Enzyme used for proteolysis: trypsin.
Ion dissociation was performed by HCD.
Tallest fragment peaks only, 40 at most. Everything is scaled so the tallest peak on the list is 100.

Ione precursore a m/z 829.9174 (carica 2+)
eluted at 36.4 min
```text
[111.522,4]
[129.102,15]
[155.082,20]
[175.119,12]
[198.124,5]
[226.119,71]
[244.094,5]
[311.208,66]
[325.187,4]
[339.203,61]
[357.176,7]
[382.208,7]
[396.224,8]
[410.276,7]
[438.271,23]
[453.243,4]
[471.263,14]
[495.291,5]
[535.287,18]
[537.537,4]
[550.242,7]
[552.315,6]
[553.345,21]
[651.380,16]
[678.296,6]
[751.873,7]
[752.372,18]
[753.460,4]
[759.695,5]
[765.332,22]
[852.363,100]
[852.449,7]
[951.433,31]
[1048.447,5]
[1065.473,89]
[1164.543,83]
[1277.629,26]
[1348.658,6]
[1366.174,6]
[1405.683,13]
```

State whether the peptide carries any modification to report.
Yes, specifically carbamidomethylation on C13.

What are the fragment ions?
- y1, 175.12
- y4, 550.24
- y5, 678.30
- y6, 765.33
- y7, 852.36
- y8, 951.43
- y9, 1065.47
- y10, 1164.54
- y11, 1277.63
- y12, 1348.66
- y13, 1405.68
- y14^2, 751.87
- b5, 382.21
- b6, 495.29
- y9-NH3, 1048.45
- a2, 129.10
- PG internal, 155.08
- PGA internal, 226.12
- VPGA internal, 325.19
- PGAI internal, 339.20
- PGAIV internal, 438.27
- PGAIVN internal, 552.32

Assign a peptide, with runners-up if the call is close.
GVPGAIVNVSSQC(cam)SQR
Match confidence: 0.99